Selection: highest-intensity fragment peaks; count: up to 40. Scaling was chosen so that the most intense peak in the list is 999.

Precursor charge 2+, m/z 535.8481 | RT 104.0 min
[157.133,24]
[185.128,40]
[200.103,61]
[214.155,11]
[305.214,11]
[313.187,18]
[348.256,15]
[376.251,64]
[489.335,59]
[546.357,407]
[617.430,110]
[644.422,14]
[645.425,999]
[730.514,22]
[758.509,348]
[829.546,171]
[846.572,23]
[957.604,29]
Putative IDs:
#1 LAQIPPK[TMTpro] [fairly high, 95%]
Modifications: a TMTpro tag on K7 | Molecular formula: C44[13C]7H88N10[15N]2O12 | Calculated mass: 1069.6820 Da | Precursor error: -0.3 ppm | Intensity explained: 63% | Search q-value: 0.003 | Source protein: Protein PALS1 (Pals1, B4F7E7) | Residues: 90-96 | Organism: Rattus norvegicus | Order not fixed by the main ion series: P5-K7
Annotation:
645.425 y3 +PPK[TMTpro]
758.509 y4 +I
957.604 y6 +AQ
185.128 b2 +LA
313.187 b3 +Q
157.133 a2
200.103 internal AQ
305.214 intact tag

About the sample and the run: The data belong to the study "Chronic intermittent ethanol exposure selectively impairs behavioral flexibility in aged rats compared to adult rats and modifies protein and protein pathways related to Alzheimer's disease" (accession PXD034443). The sample was sourced from Rattus norvegicus. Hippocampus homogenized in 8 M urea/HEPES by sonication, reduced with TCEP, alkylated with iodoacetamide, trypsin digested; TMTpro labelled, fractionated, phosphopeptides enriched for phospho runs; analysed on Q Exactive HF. Experimental condition: material: hippocampus; time: aged (70 weeks old at start); tmt mix: ethanol gavage and water gavage rats; fraction: 18. Proteins were digested with trypsin. Instrument for these spectra: Q Exactive HF.